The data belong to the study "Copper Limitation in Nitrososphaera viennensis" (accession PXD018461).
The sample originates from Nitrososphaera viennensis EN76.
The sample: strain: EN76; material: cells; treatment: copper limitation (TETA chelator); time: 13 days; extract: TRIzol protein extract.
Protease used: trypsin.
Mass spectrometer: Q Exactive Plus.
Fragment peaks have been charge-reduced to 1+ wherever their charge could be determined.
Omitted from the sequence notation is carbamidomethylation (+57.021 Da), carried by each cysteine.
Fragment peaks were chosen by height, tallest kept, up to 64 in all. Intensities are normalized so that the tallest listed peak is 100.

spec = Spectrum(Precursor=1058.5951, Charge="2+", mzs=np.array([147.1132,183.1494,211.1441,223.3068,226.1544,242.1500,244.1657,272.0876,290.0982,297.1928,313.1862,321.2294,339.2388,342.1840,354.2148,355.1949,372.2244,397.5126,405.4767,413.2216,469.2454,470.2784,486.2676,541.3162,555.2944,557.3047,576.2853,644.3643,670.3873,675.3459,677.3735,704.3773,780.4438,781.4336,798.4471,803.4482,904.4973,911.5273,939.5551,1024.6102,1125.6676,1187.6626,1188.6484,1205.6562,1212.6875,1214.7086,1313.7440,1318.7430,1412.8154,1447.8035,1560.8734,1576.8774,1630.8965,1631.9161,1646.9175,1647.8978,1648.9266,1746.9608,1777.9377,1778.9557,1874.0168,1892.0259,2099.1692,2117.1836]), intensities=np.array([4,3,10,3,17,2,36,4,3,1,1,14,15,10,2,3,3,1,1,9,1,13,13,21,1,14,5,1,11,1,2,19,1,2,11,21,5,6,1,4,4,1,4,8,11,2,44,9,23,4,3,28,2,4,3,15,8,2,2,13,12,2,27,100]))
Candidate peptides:
  KPLMAYVTSTLIQLANQPK | very high
Precursor error: -0.3 ppm
Intensity explained: 63%
Backbone bonds with an ion: 17 of 18
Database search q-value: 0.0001
Protein match: DNA/RNA-binding protein Alba (albA2, A0A060HN46)
Species: Nitrososphaera viennensis
Measured neutral mass: 2115.176 Da
Order taken from the database: K1-P2
Annotation: y1+ (147.1132); int PL-CO (183.1494); int PL (211.1441); b2+ (226.1544); int IQ (242.1500); y2+ (244.1657); int QLA (313.1862); b3-H2O+ (321.2294); b3+ (339.2388); int PLM (342.1840); y3-H2O+ (354.2148); y3-NH3+ (355.1949); y3+ (372.2244); int PLMA (413.2216); y4-NH3+ (469.2454); b4+ (470.2784); y4+ (486.2676); b5+ (541.3162); y5+ (557.3047); int PLMAY (576.2853); y6+ (670.3873); b6+ (704.3773); b14++ (780.4438); y7+ (798.4471); b7+ (803.4482); b8+ (904.4973); y8+ (911.5273); y9+ (1024.6102); y10+ (1125.6676); b11-H2O+ (1187.6626); b11-NH3+ (1188.6484); b11+ (1205.6562); y11+ (1212.6875); y12+ (1313.7440); b12+ (1318.7430); y13+ (1412.8154); y15+ (1646.9175); y16+ (1777.9377); y17-NH3+ (1874.0168)